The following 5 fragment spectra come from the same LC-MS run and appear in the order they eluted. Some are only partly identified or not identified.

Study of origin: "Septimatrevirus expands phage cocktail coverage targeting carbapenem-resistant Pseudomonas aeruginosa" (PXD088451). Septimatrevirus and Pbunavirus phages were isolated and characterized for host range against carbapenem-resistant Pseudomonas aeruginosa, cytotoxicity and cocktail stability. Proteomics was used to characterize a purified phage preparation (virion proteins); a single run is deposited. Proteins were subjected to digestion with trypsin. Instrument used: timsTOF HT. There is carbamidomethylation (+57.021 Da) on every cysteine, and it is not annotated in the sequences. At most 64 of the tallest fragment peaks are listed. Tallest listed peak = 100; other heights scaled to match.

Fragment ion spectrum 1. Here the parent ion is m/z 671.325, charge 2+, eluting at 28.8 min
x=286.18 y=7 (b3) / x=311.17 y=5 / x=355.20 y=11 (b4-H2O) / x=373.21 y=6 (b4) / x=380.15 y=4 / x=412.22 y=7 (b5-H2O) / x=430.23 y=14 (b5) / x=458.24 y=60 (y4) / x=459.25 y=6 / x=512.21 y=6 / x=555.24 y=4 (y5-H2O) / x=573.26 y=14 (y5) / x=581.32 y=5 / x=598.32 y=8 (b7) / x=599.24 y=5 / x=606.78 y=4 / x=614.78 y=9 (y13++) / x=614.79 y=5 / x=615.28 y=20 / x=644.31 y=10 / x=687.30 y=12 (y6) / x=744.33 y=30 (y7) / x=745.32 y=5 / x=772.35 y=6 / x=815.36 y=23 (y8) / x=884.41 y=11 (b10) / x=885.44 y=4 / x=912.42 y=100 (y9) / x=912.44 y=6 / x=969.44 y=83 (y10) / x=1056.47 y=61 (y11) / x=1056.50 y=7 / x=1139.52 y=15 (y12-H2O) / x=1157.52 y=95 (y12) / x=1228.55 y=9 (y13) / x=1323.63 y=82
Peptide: IATSGPAGNDPEGR (99%)
Modifications: none
Neutral mass: 1340.635 Da

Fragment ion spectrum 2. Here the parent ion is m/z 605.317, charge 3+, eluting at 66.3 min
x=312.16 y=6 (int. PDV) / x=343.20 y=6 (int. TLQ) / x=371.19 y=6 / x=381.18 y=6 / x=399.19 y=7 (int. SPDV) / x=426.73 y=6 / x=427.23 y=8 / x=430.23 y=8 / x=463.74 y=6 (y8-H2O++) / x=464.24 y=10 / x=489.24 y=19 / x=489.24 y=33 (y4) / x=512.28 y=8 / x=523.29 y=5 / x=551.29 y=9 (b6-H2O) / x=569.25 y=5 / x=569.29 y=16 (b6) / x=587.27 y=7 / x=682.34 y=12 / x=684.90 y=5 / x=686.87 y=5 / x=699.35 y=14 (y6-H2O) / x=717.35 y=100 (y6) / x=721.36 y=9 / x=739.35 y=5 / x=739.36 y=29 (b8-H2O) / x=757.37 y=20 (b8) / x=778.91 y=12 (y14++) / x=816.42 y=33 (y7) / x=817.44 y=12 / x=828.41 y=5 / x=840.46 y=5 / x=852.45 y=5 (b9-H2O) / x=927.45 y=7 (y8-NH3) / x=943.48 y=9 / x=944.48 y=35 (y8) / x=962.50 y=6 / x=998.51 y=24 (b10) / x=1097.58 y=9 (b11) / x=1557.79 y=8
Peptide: VASPDVSTLQVLDGEQR (90%)
Modifications: none
Neutral mass: 1812.929 Da

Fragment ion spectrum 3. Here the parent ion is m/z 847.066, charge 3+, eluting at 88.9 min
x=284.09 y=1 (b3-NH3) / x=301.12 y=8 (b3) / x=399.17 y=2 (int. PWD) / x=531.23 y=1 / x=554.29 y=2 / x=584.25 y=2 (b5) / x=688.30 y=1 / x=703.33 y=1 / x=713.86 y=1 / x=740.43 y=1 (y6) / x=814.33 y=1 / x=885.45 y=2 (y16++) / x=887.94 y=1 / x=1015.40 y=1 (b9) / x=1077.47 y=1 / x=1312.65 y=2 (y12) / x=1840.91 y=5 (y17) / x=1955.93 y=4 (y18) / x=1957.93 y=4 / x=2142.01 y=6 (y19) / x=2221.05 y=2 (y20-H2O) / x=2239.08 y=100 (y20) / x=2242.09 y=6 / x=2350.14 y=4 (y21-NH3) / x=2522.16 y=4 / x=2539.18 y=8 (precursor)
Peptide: DGQPWDANMVLDDGGDLTEILHK (90%)
Modifications: none
Neutral mass: 2538.176 Da

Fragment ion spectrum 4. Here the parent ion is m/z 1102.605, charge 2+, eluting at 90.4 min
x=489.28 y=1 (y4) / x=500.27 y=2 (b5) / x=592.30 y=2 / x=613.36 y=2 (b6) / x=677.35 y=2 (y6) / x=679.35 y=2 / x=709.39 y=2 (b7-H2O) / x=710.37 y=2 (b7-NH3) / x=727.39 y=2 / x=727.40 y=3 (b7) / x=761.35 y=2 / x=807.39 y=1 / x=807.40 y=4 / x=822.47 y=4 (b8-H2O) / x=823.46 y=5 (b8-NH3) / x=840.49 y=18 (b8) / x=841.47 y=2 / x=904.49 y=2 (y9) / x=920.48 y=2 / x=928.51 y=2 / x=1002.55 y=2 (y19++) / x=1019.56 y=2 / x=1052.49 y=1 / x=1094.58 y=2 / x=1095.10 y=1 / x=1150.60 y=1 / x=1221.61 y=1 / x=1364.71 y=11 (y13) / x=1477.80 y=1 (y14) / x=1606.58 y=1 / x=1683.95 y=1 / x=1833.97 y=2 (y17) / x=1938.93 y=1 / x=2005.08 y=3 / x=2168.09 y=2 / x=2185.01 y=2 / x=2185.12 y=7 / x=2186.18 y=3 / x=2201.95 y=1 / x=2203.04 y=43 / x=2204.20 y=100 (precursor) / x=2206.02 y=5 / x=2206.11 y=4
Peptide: SIGLELNIPIYSGGLTSSQVR (90%)
Modifications: none
Neutral mass: 2203.195 Da

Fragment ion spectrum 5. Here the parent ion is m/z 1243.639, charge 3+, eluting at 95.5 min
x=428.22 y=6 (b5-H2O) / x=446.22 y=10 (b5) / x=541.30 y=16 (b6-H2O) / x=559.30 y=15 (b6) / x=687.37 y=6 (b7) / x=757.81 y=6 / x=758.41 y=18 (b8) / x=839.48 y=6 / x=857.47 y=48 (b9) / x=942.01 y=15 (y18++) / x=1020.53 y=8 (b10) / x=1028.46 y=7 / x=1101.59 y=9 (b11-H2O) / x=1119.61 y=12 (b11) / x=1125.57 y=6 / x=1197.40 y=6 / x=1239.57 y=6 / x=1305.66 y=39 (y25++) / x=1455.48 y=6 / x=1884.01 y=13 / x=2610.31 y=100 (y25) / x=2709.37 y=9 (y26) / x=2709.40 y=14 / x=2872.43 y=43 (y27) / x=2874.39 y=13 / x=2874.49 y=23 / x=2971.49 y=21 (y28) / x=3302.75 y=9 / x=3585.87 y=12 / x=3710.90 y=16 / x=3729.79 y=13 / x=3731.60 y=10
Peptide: GSITSIQAVYVPADDLTDPSPATTFAHLDATVVLSR (60%)
Neutral mass: 3727.895 Da